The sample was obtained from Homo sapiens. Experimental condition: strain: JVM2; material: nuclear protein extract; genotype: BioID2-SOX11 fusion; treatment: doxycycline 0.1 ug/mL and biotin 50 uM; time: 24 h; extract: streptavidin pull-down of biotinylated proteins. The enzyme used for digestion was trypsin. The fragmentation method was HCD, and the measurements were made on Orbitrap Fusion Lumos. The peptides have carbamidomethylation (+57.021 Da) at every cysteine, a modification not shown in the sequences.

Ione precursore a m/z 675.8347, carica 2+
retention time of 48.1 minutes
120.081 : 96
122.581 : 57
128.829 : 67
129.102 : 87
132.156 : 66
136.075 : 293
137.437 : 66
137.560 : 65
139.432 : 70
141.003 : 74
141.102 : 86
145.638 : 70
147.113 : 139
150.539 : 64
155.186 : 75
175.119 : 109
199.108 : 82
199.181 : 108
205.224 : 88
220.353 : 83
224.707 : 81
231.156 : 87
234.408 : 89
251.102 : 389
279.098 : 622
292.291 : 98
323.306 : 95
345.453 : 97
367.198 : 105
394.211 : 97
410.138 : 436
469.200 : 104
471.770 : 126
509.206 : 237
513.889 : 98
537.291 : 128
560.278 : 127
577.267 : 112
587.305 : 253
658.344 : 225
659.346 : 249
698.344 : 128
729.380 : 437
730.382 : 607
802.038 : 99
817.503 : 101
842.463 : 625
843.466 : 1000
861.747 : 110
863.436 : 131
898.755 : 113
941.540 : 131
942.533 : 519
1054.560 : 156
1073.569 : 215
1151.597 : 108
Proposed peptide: DYMVLAAHFQR (0.99)
Formula: C61H91N17O16S | Monoisotopic mass: 1349.6550 Da | Precursor error: -0.1 ppm | Explained intensity: 38% | Bond coverage: 7 of 10 | From protein: Zinc finger protein 592 (ZNF592, Q92610) | Location: 722-732 | Precursor neutral mass: 1349.655 Da | Residues the ladder does not order: D1-Y2, H8-Q10
Peak annotations:
* 120.081 = immonium F
* 136.075 = immonium Y
* 175.119 = y1
* 251.102 = a2
* 279.098 = b2
* 410.138 = b3
* 509.206 = b4
* 587.305 = y4
* 658.344 = y5
* 729.380 = y6
* 842.463 = y7
* 941.540 = y8